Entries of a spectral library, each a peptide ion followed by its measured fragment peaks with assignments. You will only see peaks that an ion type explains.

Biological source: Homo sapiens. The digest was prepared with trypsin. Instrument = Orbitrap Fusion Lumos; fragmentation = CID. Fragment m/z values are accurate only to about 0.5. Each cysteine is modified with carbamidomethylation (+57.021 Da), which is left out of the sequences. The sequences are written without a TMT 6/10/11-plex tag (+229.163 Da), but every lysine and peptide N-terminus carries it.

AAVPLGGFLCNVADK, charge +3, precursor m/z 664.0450
(376.16, 9) [y1]
(491.24, 14) [y2]
(528.44, 18) [b9^2]
(544.28, 9) [y3-18]
(562.27, 41) [y3]
(563.09, 9) [y3 M+1]
(608.48, 9) [b10^2]
(655.42, 5) [y10^2]
(714.87, 100) [b12^2]
(750.53, 24) [b13^2]
(775.38, 6) [y5]
(807.85, 4) [b14^2]
(935.43, 4) [y6]
(942.54, 3) [b8]
(1055.64, 3) [b9]
Confidence in the match: firm, 99%